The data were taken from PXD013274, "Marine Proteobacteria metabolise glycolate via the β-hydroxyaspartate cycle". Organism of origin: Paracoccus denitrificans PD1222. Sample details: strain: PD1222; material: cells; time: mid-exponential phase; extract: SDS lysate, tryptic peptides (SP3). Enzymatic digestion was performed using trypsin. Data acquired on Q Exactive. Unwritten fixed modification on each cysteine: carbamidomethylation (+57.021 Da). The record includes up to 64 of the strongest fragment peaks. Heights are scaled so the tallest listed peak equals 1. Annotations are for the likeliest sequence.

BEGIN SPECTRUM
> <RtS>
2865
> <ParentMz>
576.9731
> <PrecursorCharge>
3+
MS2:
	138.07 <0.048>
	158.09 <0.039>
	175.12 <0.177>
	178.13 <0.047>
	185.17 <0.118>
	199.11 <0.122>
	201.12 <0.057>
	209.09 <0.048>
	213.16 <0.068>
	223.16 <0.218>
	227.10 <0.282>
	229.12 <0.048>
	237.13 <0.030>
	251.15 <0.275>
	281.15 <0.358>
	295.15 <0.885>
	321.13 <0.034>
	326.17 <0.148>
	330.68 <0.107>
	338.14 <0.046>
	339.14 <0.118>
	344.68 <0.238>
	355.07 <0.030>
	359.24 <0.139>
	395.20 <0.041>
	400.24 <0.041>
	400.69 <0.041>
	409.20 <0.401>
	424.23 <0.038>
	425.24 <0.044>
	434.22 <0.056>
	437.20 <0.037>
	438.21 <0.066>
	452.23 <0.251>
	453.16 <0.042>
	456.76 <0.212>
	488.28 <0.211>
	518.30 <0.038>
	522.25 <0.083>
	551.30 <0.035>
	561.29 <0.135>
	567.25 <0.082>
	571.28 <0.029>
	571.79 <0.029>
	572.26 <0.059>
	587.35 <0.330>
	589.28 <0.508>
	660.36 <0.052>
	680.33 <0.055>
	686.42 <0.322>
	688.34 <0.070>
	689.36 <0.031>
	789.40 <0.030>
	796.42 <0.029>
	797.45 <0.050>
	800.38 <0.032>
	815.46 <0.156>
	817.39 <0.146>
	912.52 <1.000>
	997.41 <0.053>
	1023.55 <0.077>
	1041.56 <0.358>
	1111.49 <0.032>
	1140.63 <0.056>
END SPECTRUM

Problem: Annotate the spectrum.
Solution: 175.12 = y(1) +R, 359.24 = y(3) +AL, 488.28 = y(4) +E, 587.35 = y(5) +V, 686.42 = y(6) +V, 815.46 = y(7) +E, 912.52 = y(8) +P, 456.76 = y(8)++, 1041.56 = y(9) +E, 1140.63 = y(10) +V, 796.42 = y(14)++, 251.15 = b(2) +HL, 452.23 = b(4) +SN, 589.28 = b(5) +H, 295.15 = b(5)++, 344.68 = b(6)++ +V, 817.39 = b(7) +E, 409.20 = b(7)++, 522.25 = b(9)++ +PE, 571.79 = b(10)++ +V, 158.09 = y(1)-NH3, 797.45 = y(7)-H2O, 1023.55 = y(9)-H2O, 434.22 = b(4)-H2O, 572.26 = b(5)-NH3, 800.38 = b(7)-NH3, 400.69 = b(7)-NH3++, 223.16 = a(2), 424.23 = a(4), 561.29 = a(5), 789.40 = a(7), 199.11 = EP-CO internal, 201.12 = LS internal, 209.09 = EP-H2O internal, 227.10 = EP internal, 229.12 = VE internal, 237.13 = HV internal, 321.13 = SNH-H2O internal, 326.17 = VEP internal, 339.14 = SNH internal, 425.24 = PEVV internal, 438.21 = SNHV internal

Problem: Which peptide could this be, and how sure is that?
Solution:
* HLSNHVEPEVVEALR (prob. 99%)